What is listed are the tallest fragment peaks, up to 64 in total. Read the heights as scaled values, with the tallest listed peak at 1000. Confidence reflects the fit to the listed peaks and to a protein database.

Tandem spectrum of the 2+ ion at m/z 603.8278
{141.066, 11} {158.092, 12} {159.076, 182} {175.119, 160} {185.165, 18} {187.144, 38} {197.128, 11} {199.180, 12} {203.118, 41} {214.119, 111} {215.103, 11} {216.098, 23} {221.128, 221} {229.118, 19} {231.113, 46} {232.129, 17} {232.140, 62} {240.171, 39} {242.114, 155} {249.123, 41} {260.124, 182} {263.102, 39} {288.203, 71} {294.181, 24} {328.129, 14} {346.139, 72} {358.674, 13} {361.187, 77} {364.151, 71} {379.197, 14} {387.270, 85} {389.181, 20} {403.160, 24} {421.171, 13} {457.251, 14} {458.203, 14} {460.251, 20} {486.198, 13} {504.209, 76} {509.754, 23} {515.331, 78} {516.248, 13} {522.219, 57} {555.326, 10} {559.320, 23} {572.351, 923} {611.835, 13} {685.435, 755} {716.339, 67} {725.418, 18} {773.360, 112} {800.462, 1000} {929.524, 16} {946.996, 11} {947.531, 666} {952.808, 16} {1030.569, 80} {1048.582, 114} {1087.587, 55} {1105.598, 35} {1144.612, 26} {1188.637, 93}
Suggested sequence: TGTFDLGQVIR, secure
Modifications: none
Precursor error: +0.5 ppm
Share of listed intensity explained: 84%
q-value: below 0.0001
Protein's organism: Mus musculus
Precursor neutral mass: 1205.641 Da
Residues the ladder does not order: none
Assignments:
141.066 b2-H2O
158.092 y1-NH3
159.076 b2
175.119 y1
221.128 int(TF-CO)
229.118 int(DL)
231.113 int(TF-H2O)
232.129 a3
242.114 b3-H2O
249.123 int(TF)
260.124 b3
263.102 int(FD)
288.203 y2
346.139 int(TFD-H2O)
364.151 int(TFD)
387.270 y3
389.181 b4-H2O
421.171 int(GTFD)
504.209 b5-H2O
515.331 y4
522.219 b5
555.326 y5-NH3
572.351 y5
685.435 y6
800.462 y7
929.524 y8-H2O
947.531 y8
1030.569 y9-H2O
1048.582 y9
1087.587 y10-H2O
1105.598 y10

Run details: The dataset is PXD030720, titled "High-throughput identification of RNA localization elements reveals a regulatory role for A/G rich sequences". Taxonomy: Mus musculus. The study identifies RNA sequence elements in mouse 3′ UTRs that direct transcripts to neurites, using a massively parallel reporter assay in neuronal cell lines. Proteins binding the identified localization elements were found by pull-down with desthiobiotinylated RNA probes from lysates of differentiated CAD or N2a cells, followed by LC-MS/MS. Sample details: material: RNA pull-down eluate from differentiated neuronal cell lysate; extract: desthiobiotinylated RNA affinity purification. Protein digestion was performed with trypsin. Measurements were performed with Q Exactive HF as the instrument. Peaks come from MaxQuant's processed lists, in which most multiply charged fragments are given as 1+.